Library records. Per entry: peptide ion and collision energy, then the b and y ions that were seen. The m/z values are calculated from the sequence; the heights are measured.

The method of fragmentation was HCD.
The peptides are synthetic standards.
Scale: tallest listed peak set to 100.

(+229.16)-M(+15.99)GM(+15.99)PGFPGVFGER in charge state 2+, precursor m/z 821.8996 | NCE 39
[175.119] 100 = y1
[304.162] 11 = y2
[361.183] 18 = y3
[377.206] 18 = b1
[381.201] 3 = y7++
[434.227] 14 = b2
[508.251] 19 = y4
[531.772] 5 = y10++
[581.262] 10 = b3
[605.290] 7 = y11++
[664.341] 9 = y6
[735.337] 4 = b5
[761.394] 65 = y7
[882.405] 5 = b6
[908.462] 30 = y8
[965.484] 9 = y9
[1062.537] 89 = y10
[1339.638] 3 = b11

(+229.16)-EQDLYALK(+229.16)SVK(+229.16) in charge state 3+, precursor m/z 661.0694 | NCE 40
[359.213] 32 = b1
[376.276] 47 = y1
[460.321] 9 = y4++
[475.344] 17 = y2
[487.271] 13 = b2
[516.863] 13 = y5++
[552.381] 12 = y6++
[562.376] 48 = y3
[602.298] 100 = b3
[633.913] 12 = y7++
[690.455] 29 = y8++
[710.416] 15 = b8++
[715.382] 37 = b4
[747.968] 5 = y9++
[753.932] 13 = b9++
[803.466] 8 = b10++
[811.998] 13 = y10++
[878.446] 35 = b5
[919.634] 15 = y4
[949.483] 37 = b6
[1032.718] 10 = y5
[1062.567] 19 = b7
[1103.755] 13 = y6
[1266.819] 6 = y7

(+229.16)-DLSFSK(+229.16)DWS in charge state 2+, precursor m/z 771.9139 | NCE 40
[345.197] 100 = b1
[458.281] 29 = b2
[545.313] 43 = b3
[568.839] 9 = b6++
[626.353] 81 = b7++
[692.382] 21 = b4
[719.393] 5 = b8++
[764.414] 8 = y4
[779.414] 16 = b5
[851.446] 13 = y5
[998.514] 10 = y6
[1085.547] 9 = y7
[1198.631] 8 = y8

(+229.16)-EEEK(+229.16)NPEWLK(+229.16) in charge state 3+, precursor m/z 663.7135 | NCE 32
[359.213] 16 = b1
[376.276] 52 = y1
[451.271] 7 = y5++
[487.782] 23 = b4++
[488.255] 16 = b2
[489.360] 41 = y2
[544.803] 93 = b5++
[593.329] 10 = b6++
[617.298] 18 = b3
[657.851] 100 = b7++
[675.439] 62 = y3
[686.921] 21 = y7++
[750.890] 39 = b8++
[804.482] 11 = y4
[807.432] 26 = b9++
[815.964] 23 = y9++
[901.534] 61 = y5
[974.556] 5 = b4
[1015.577] 11 = y6
[1088.599] 15 = b5
[1314.694] 3 = b7
[1500.773] 2 = b8

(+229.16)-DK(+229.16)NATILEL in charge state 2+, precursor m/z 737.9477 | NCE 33
[261.145] 3 = y2
[345.197] 7 = b1
[374.229] 3 = y3
[444.271] 7 = b4++
[494.795] 53 = b5++
[551.337] 93 = b6++
[607.879] 91 = b7++
[672.400] 100 = b8++
[887.535] 2 = b4
[988.583] 4 = b5
[1101.667] 5 = b6
[1130.698] 2 = y8
[1214.751] 3 = b7

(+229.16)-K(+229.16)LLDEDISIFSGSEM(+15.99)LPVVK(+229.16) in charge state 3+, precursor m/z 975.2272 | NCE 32
[336.236] 7 = y4++
[376.276] 21 = y1
[392.778] 1 = y5++
[407.302] 1 = b3++
[464.815] 10 = b4++
[475.344] 15 = y2
[529.337] 2 = b5++
[574.413] 5 = y3
[586.850] 30 = b6++
[587.428] 1 = b1
[643.392] 16 = b7++
[671.465] 100 = y4
[686.908] 45 = b8++
[719.894] 2 = y11++
[743.450] 26 = b9++
[784.549] 14 = y5
[813.596] 2 = b3
[816.984] 22 = b10++
[860.500] 12 = b11++
[889.011] 6 = b12++
[928.623] 6 = b4
[931.585] 7 = y6
[932.527] 8 = b13++
[997.048] 19 = b14++
[1057.666] 1 = b5
[1060.627] 4 = y7
[1070.566] 22 = b15++
[1127.108] 10 = b16++
[1147.659] 3 = y8
[1172.693] 8 = b6
[1204.681] 7 = y9
[1225.169] 1 = b18++
[1285.777] 6 = b7
[1291.713] 8 = y10
[1372.809] 7 = b8
[1438.781] 6 = y11
[1485.893] 7 = b9
[1632.961] 4 = b10
[1638.897] 1 = y13
[1719.993] 2 = b11
[1777.015] 1 = b12

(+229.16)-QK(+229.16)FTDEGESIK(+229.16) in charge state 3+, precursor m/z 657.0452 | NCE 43
[120.081] 4 = imm. F
[358.229] 53 = b1
[376.276] 100 = y1
[431.781] 13 = b3++
[482.305] 12 = b4++
[489.360] 27 = y2
[539.818] 86 = b5++
[576.392] 37 = y3
[604.340] 17 = b6++
[632.851] 11 = b7++
[697.372] 16 = b8++
[705.434] 16 = y4
[715.487] 9 = b2
[740.888] 9 = b9++
[762.456] 23 = y5
[806.453] 6 = y10++
[891.498] 18 = y6
[1006.525] 10 = y7
[1078.630] 9 = b5
[1107.573] 7 = y8
[1207.672] 3 = b6

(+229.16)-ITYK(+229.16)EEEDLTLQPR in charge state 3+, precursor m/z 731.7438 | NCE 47
[175.119] 77 = y1
[272.172] 100 = y2
[343.254] 94 = b1
[400.230] 16 = y3
[444.302] 60 = b2
[482.815] 22 = b4++
[513.314] 22 = y4
[547.337] 21 = b5++
[607.365] 23 = b3
[611.858] 18 = b6++
[614.362] 13 = y5
[676.379] 16 = b7++
[727.446] 83 = y6
[733.893] 98 = b8++
[790.435] 7 = b9++
[842.473] 15 = y7
[971.516] 7 = y8
[1100.558] 7 = y9
[1229.601] 4 = y10

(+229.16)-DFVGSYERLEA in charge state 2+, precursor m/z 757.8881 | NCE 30
[219.098] 4 = y2
[332.182] 4 = y3
[345.197] 83 = b1
[488.283] 32 = y4
[492.266] 41 = b2
[591.334] 45 = b3
[592.301] 78 = b8++
[617.325] 4 = y5
[648.355] 16 = b4
[648.843] 14 = b9++
[713.364] 100 = b10++
[735.387] 31 = b5
[780.389] 5 = y6
[867.421] 8 = y7
[898.451] 22 = b6
[924.442] 39 = y8
[1023.511] 18 = y9
[1027.493] 19 = b7
[1170.579] 39 = y10

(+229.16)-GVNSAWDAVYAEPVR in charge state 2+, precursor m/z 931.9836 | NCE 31
[175.119] 45 = y1
[287.192] 35 = b1
[371.240] 100 = y3
[386.260] 42 = b2
[500.303] 35 = b3
[571.320] 14 = y5
[587.335] 34 = b4
[658.372] 46 = b5
[734.383] 22 = y6
[833.452] 9 = y7
[844.451] 16 = b6
[904.489] 97 = y8
[959.478] 87 = b7
[1019.516] 14 = y9
[1030.516] 25 = b8
[1129.584] 25 = b9
[1205.595] 12 = y10
[1276.632] 10 = y11
[1292.647] 9 = b10
[1363.664] 11 = y12
[1477.707] 6 = y13

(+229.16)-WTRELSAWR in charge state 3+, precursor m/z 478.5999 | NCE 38
[175.119] 100 = y1
[216.621] 1 = y3++
[337.203] 28 = b3++
[361.198] 22 = y2
[401.724] 16 = b4++
[416.250] 28 = b1
[432.235] 30 = y3
[458.266] 9 = b5++
[459.251] 10 = y7++
[501.782] 42 = b6++
[509.775] 15 = y8++
[517.297] 24 = b2
[519.267] 94 = y4
[537.301] 51 = b7++
[630.340] 29 = b8++
[632.352] 44 = y5
[761.394] 28 = y6
[802.441] 1 = b4
[1073.594] 6 = b7

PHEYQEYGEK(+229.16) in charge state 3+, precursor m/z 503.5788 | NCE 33
[235.119] 20 = b2
[264.116] 1 = b4++
[281.674] 1 = y3++
[328.145] 7 = b5++
[363.205] 4 = y4++
[364.162] 12 = b3
[376.276] 53 = y1
[392.667] 6 = b6++
[505.318] 29 = y2
[527.225] 11 = b4
[562.340] 100 = y3
[655.283] 15 = b5
[725.403] 16 = y4
[784.326] 35 = b6
[854.446] 3 = y5
[947.389] 2 = b7
[1004.411] 2 = b8

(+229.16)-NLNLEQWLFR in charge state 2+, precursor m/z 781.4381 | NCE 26
[175.119] 87 = y1
[322.187] 21 = y2
[344.213] 76 = b1
[435.271] 16 = y3
[457.297] 52 = b2
[571.340] 40 = b3
[621.351] 25 = y4
[684.424] 40 = b4
[749.409] 80 = y5
[813.467] 93 = b5
[878.452] 27 = y6
[941.525] 100 = b6
[991.536] 23 = y7
[1105.579] 54 = y8
[1127.605] 43 = b7
[1218.663] 50 = y9
[1240.689] 46 = b8
[1387.757] 53 = b9

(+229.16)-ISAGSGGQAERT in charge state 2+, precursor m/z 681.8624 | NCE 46
[120.066] 6 = y1
[276.167] 58 = y2
[343.254] 100 = b1
[405.209] 10 = y3
[430.286] 82 = b2
[476.246] 13 = y4
[501.323] 48 = b3
[558.345] 70 = b4
[604.305] 4 = y5
[622.333] 8 = b11++
[645.377] 61 = b5
[661.326] 8 = y6
[702.398] 62 = b6
[718.348] 15 = y7
[759.420] 86 = b7
[805.380] 8 = y8
[862.401] 22 = y9
[887.478] 52 = b8
[933.438] 25 = y10
[958.516] 18 = b9
[1020.470] 59 = y11